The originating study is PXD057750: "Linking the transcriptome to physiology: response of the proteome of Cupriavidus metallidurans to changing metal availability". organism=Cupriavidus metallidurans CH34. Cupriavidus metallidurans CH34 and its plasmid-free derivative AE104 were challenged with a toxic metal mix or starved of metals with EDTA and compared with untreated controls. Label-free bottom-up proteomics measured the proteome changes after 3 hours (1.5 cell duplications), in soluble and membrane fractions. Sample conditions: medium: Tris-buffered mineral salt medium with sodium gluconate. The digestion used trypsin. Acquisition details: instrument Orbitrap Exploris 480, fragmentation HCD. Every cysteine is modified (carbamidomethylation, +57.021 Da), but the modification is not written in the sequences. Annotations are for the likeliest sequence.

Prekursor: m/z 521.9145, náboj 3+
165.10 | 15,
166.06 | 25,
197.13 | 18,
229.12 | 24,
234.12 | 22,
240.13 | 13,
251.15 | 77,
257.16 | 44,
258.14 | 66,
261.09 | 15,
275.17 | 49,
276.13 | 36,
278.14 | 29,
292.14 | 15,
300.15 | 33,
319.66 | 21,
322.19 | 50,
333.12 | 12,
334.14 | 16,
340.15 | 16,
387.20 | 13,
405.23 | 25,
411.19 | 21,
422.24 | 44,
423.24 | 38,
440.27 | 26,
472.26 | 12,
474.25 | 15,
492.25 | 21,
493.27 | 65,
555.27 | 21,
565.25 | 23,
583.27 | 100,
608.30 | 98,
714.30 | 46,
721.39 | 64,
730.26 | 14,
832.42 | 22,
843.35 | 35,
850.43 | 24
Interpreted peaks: LD internal 229.12; b2 251.15; y2-H2O 257.16; y2-NH3 258.14; ME internal 261.09; y2 275.17; FQ internal 276.13; b5++ 292.14; LDA internal 300.15; b3 322.19; ATC internal 333.12; DAF internal 334.14; b4-H2O 405.23; y3 422.24; b4 423.24; y4 493.27; a5 555.27; b5-H2O 565.25; b5 583.27; y5 608.30; b6 714.30; y6 721.39; y7-H2O 832.42; b7 843.35; y7 850.43
Putative peptide: IHATCMELDAFQK
Chance of being right: 0.99
Calculated monoisotopic mass: 1562.7221 Da
Precursor error: -0.3 ppm
Share of listed intensity explained: 79%
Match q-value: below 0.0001
Species: Cupriavidus metallidurans
Precursor neutral mass: 1562.722 Da
Residues whose order the peaks leave open: I1-H2, Q12-K13